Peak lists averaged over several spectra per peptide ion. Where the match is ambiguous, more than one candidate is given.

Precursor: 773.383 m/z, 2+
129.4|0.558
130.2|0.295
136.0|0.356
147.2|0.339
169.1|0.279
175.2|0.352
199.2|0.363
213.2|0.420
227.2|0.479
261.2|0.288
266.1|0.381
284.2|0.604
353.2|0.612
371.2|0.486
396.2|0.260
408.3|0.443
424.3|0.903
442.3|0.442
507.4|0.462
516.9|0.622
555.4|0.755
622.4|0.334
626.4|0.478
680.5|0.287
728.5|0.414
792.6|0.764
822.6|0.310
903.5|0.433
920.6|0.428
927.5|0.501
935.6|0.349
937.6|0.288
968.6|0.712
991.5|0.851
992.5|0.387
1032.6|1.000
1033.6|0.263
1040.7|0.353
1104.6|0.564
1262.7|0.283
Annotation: 147.2 = y(1) +K, 261.2 = y(2) +N, 408.3 = y(3) +M[Oxidation], 507.4 = y(4) +V, 622.4 = y(5) +D, 792.6 = y(7) +GL, 920.6 = y(8) +Q, 991.5 = y(9) +A, 1104.6 = y(10) +L, 1262.7 = y(12) +SA, 213.2 = b(2) +DP, 284.2 = b(3) +A, 371.2 = b(4) +S, 442.3 = b(5) +A, 555.4 = b(6) +L, 626.4 = b(7) +A, 266.1 = b(3)-H2O, 353.2 = b(4)-H2O, 424.3 = b(5)-H2O, 992.5 = y(9) iso1
Suggested sequence: DPASALAQGLDVM[Oxidation]NK
How sure: almost certain
Mods: oxidation on M13 | Calculated monoisotopic mass: 1544.7505 Da | Share of listed intensity explained: 55% | Bond coverage: 12 of 14 | Stretches of unproven order: D1-P2, G9-L10

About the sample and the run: The analysed material came from Zea mays. Fragmentation used: HCD. Fragments were measured at unit resolution, so match them within 0.5 m/z.